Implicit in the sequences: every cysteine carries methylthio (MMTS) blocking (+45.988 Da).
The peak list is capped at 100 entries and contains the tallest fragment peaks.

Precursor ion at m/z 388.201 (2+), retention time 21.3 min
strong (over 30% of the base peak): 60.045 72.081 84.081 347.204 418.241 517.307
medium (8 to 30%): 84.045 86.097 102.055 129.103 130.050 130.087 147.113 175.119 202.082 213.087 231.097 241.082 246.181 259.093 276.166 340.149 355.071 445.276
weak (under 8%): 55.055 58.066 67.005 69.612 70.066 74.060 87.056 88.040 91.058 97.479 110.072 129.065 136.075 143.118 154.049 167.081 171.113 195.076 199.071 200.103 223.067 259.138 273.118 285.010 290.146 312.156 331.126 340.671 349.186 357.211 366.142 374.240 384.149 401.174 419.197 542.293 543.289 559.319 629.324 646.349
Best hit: EEVAATR (near certain, 99%)
Modifications: none; Chemical formula: C31H54N10O13; Monoisotopic mass: 774.3872 Da; Bonds covered: 6 of 6; Protein match: Acetyl-CoA carboxylase (ACC1, Q00955); Measured neutral mass: 774.387 Da; Order not fixed by the main ion series: none
Peak assignments: [(72.081, "Imm-V"), (418.241, "y4"), (347.204, "y3"), (517.307, "y5"), (102.055, "a1"), (84.045, "Imm-E-H2O"), (175.119, "y1"), (241.082, "b2-H2O"), (231.097, "a2"), (340.149, "b3-H2O"), (259.093, "b2"), (276.166, "y2"), (646.349, "y6"), (74.060, "Imm-T"), (259.138, "y2-NH3"), (629.324, "y6-NH3"), (143.118, "VA-CO internal"), (171.113, "VA internal")]

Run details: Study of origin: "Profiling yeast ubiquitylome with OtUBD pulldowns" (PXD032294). The sample material stems from Saccharomyces cerevisiae. Protein cleavage by trypsin. Note that the instrument was Q Exactive.